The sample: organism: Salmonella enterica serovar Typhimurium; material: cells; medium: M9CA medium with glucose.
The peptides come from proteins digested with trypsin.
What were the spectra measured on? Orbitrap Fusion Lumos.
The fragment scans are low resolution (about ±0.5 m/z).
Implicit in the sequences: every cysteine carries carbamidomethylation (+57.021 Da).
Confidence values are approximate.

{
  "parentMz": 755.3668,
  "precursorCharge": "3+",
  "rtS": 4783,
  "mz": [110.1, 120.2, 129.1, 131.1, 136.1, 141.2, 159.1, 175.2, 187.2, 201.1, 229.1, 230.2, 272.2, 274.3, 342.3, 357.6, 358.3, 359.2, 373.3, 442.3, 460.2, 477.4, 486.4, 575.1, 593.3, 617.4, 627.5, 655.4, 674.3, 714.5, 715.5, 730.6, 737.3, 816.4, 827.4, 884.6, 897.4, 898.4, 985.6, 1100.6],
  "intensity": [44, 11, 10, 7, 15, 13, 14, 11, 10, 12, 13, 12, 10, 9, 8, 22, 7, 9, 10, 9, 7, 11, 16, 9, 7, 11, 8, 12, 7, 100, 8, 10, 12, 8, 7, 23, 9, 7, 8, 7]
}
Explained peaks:
m/z 175.2: y1+
m/z 274.3: y2+
m/z 373.3: y3+
m/z 187.2: y3++
m/z 486.4: y4+
m/z 617.4: y5+
m/z 714.5: y6+
m/z 884.6: y8+
m/z 985.6: y9+
m/z 1100.6: y10+
m/z 159.1: b2+
m/z 593.3: b6+
m/z 460.2: b5-H2O+
m/z 575.1: b6-H2O+
m/z 674.3: b7-H2O+
m/z 131.1: a2+
m/z 715.5: y6+ isotope
Potential peptides:
  SAATM[+15.9949]DVQSAADDTGLPMLVVR: firm
Modifications: oxidation on M5; Formula: C93H158N26O35S2; Calculated mass: 2263.0824 Da; Backbone bonds with an ion: 11 of 21; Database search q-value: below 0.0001; Neutral mass: 2263.079 Da